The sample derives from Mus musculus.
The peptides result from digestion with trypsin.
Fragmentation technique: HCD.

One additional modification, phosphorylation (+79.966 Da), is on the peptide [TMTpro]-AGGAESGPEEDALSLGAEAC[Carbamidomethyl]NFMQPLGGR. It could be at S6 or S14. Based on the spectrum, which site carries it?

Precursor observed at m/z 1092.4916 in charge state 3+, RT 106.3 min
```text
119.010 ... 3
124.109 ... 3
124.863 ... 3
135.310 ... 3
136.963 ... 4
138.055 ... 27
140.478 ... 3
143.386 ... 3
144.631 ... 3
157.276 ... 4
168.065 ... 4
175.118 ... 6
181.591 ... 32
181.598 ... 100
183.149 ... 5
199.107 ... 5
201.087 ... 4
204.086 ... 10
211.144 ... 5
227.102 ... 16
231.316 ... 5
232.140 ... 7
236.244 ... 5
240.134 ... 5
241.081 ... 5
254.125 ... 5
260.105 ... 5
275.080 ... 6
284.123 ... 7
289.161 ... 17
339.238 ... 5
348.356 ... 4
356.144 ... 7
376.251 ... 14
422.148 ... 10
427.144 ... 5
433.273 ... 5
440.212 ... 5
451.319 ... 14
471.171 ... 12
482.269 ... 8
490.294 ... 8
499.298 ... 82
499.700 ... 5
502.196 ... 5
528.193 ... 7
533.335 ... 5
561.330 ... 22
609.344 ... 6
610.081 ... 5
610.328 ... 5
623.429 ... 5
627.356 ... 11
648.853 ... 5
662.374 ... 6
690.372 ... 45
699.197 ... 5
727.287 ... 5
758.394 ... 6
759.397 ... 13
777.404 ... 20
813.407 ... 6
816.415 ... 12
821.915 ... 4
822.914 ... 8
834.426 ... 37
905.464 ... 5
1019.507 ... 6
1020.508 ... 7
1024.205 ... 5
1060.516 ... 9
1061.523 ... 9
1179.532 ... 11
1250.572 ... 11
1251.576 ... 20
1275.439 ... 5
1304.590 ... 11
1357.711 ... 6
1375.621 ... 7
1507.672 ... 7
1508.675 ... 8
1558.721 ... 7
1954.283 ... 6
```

Judged by b6 at 777.404, b7 at 834.426 and b11 at 1304.590, the fit is to S14 and not to S6. The site is S14, that is, [TMTpro]-AGGAESGPEEDALS[Phospho]LGAEAC[Carbamidomethyl]NFMQPLGGR.

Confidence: 0.99
Ions assigned:
ion	m/z
y5	499.298
b5	690.372
b7	834.426
b4	561.330
b6	777.404
y3	289.161
internal PE	227.102
b1	376.251
b6-H2O	759.397
internal PEED	471.171
b7-H2O	816.415
y10	1179.532
y6	627.356
y11	1250.572
b11	1304.590
internal C[Carbamidomethyl]NF	422.148
b9 isotope	1061.523
b9	1060.516
b3	490.294
y5-NH3	482.269
y14 isotope	1508.675
b12	1375.621
y2	232.140
internal GPE	284.123
internal PEE	356.144
y14	1507.672
y1	175.118
y7	758.394
a5	662.374
internal C[Carbamidomethyl]N	275.080
y9	1019.507
b2	433.273
a4	533.335
internal PE-CO	199.107
y6-NH3	610.328
internal PL	211.144
y8	905.464
internal PL-CO	183.149
internal MQ	260.105
internal AE	201.087